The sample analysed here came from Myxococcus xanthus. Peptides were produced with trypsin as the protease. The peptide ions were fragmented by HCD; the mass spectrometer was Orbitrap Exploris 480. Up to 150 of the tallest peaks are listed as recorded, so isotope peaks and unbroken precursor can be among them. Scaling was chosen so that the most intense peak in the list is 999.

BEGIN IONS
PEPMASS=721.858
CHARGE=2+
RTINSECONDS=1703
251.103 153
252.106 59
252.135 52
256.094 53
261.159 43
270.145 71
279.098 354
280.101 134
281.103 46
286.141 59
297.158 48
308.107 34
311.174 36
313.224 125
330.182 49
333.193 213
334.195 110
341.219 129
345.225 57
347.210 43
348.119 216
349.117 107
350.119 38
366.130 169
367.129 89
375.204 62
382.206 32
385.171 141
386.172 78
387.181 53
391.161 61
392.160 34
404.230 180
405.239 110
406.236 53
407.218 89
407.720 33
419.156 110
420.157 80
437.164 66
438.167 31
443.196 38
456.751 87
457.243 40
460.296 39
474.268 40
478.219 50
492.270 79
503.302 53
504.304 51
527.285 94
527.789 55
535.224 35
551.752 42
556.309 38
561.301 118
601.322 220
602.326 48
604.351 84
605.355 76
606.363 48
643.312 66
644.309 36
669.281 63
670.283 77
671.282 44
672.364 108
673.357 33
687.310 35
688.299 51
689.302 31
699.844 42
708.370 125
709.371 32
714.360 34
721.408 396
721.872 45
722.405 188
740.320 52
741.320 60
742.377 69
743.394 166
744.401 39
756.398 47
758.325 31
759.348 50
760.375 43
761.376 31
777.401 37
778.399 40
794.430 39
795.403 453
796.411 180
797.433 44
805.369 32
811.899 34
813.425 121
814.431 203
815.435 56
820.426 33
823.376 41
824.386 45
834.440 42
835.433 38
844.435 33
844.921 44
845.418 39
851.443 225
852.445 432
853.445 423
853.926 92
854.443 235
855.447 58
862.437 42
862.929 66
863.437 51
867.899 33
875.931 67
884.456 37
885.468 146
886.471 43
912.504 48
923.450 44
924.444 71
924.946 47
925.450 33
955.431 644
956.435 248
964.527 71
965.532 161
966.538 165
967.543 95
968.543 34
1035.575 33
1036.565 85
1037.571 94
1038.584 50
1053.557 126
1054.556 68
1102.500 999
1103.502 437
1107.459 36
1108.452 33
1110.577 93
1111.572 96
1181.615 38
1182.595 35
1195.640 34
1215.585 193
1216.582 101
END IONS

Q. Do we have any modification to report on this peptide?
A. Yes, the following: carbamidomethylation on C6.

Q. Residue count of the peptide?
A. 13 residues.

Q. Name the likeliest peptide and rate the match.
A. AGVIFC[Carbamidomethyl]SFSEAVR (0.99)

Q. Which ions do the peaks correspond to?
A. a_4+ = 313.224; b_4+ = 341.219; y_3+ = 345.225; y_4-NH3+ = 457.243; y_4+ = 474.268; y_8++ = 478.219; y_9++ = 551.752; y_5+ = 561.301; y_6+ = 708.370; y_6+ isotope = 709.371; y_7+ = 795.403; y_7+ isotope = 796.411; y_8+ = 955.431; y_8+ isotope = 956.435; y_9+ = 1102.500; y_9+ isotope = 1103.502; y_10+ = 1215.585; y_10+ isotope = 1216.582
Likely interfering peptide: WGVSAAAVAVAAGPAAAAAPVEEK, 3+, precursor 722.05. Ions: y_5+ = 601.322; y_7+ = 743.394; b_9+ = 813.425; y_8+ = 814.431; y_9+ = 885.468; y_11+ = 1053.557; y_12+ = 1110.577; y_13+ = 1181.615